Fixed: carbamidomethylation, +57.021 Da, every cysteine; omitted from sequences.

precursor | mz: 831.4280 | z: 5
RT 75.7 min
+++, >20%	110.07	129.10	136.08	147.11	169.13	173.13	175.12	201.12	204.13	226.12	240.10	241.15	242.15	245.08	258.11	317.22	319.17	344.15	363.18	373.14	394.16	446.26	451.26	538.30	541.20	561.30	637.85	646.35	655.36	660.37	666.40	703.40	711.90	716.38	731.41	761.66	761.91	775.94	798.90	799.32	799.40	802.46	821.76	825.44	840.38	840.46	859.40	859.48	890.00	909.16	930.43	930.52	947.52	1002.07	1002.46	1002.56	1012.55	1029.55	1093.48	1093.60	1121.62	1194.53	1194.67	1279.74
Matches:
1) (ac)-PVDLSKWSGPLSLQEVDEQPQHPLHVTYAGAAVDELGK (tentative, 60%)
Labelled peaks: 110.07 imm. H | 129.10 y1-H2O | 136.08 imm. Y | 147.11 y1 | 204.13 y2 | 317.22 y3 | 446.26 y4 | 561.30 y5

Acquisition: Biological source: Homo sapiens. Sample details: clinical group: histologically normal; time: adult; material: adrenal gland; extract: SDS-PAGE gel protein fractionation; method: gel fractionation, LTQ Orbitrap Elite; fraction: 20. Proteins were subjected to digestion with trypsin. Fragmentation: HCD.